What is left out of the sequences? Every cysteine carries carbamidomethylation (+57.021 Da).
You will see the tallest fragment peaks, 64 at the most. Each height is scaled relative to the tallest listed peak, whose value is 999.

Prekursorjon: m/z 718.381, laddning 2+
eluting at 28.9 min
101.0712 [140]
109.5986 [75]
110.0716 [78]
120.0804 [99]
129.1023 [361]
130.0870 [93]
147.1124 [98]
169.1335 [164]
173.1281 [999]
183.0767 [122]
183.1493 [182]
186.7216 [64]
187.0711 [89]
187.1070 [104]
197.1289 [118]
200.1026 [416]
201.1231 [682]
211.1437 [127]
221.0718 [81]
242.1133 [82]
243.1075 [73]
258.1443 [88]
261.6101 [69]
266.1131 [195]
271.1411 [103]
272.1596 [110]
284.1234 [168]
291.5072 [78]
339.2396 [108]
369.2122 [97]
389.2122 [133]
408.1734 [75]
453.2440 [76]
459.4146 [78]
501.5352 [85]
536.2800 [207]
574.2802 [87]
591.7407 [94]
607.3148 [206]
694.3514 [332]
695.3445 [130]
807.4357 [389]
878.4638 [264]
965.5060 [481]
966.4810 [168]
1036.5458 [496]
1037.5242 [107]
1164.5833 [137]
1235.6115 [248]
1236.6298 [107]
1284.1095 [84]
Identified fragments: 147.1124 y1, 389.2122 y3, 536.2800 y4, 607.3148 y5, 694.3514 y6, 807.4357 y7, 878.4638 y8, 965.5060 y9, 1036.5458 y10, 1164.5833 y11, 201.1231 b2, 272.1596 b3, 129.1023 y1-18, 130.0870 y1-17, 258.1443 y2-17, 574.2802 y11-17^2, 453.2440 b5-18, 173.1281 a2, 200.1026 internal AQ, 243.1075 internal NQ, 271.1411 internal AQA, 101.0712 immonium Q, 120.0804 immonium F
Peptide: TVAQASALSAFNQK
Chance of being right: 99%
Matched intensity: 66%; Cleavages seen: 11 of 13; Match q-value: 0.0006; From protein: Adenylate kinase (adk, E6MHK5); Location: 97-110; Protein's organism: Pseudoramibacter alactolyticus; Precursor neutral mass: 1434.747 Da

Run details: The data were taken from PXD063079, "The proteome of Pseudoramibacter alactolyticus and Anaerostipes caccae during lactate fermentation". The study's record names Anaerostipes caccae and Pseudoramibacter alactolyticus. The sample: material: cells; time: mid-exponential phase. Enzyme used for proteolysis: trypsin. Acquisition details: instrument Q Exactive, fragmentation HCD.